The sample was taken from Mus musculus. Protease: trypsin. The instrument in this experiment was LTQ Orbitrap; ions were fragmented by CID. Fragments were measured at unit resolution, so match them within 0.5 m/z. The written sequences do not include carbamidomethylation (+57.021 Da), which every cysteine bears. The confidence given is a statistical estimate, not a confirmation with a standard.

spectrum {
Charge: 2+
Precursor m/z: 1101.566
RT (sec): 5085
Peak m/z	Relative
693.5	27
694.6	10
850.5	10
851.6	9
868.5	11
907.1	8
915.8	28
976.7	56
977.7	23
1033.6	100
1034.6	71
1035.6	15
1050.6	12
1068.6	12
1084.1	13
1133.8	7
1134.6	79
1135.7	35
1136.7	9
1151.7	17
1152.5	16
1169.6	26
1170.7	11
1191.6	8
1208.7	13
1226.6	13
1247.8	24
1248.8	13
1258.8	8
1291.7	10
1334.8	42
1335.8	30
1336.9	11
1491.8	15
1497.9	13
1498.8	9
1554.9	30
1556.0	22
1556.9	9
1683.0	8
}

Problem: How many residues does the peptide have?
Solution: Peptide length = 19 residues.

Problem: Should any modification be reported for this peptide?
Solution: No modifications to list.

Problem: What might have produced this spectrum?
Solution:
1. SWVFQGYSLTGPSVYELIR, 99%

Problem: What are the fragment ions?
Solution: 693.5 (y5), 694.6 (y5 isotope), 850.5 (b7-H2O), 868.5 (b7), 915.8 (y16++), 976.7 (y8), 977.7 (y8 isotope), 1033.6 (y9), 1034.6 (y9 isotope), 1050.6 (b9-H2O), 1068.6 (b9), 1134.6 (y10), 1135.7 (y10 isotope), 1151.7 (b10-H2O), 1152.5 (b10-H2O isotope), 1169.6 (b10), 1170.7 (b10 isotope), 1208.7 (b11-H2O), 1226.6 (b11), 1247.8 (y11), 1248.8 (y11 isotope), 1334.8 (y12), 1335.8 (y12 isotope), 1491.8 (b14-H2O), 1497.9 (y13), 1498.8 (y13 isotope), 1554.9 (y14), 1556.0 (y14 isotope), 1683.0 (y15)

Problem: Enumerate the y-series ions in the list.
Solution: y5, y8, y9, y10, y11, y12, y13, y14, y15 and y16.